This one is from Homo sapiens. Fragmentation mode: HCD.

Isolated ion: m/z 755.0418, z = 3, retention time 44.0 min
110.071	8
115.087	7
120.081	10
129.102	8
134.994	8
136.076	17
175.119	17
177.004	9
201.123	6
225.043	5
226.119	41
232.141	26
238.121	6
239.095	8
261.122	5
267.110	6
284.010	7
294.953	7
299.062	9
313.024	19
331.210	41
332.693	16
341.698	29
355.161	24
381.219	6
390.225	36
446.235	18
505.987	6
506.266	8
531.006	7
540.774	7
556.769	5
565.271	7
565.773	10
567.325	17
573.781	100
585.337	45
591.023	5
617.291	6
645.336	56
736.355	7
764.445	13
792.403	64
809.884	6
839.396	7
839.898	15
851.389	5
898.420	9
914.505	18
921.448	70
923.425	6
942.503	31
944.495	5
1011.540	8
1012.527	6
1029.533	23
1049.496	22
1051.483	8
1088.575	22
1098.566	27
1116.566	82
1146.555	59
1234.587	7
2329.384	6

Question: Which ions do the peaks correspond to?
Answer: y1 +R (175.119), y2 +G (232.141), y3 +V (331.210), y4 +D (446.235), y6 +AQ (645.336), y7 +F (792.403), y8 +E (921.448), y9 +Q (1049.496), y10 +P (1146.555), y10++ (573.781), y11++ +S (617.291), y15++ (839.396), b13++ (736.355), b14++ +F (809.884), y10-NH3++ (565.271), b9-H2O (1012.527), int(LS) (201.123), int(PQ) (226.119), int(PY) (261.122), int(PQE) (355.161), imm F (120.081), imm Y (136.076), y15++ iso1 (839.898)

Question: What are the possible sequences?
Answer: QEKLSPPYSSPQEFAQDVGR
P(correct): 0.99
Lower-ranked matches: none in contention

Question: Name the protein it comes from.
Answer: Transcription intermediary factor 1-beta (TRIM28, Q13263), residues 748 to 767.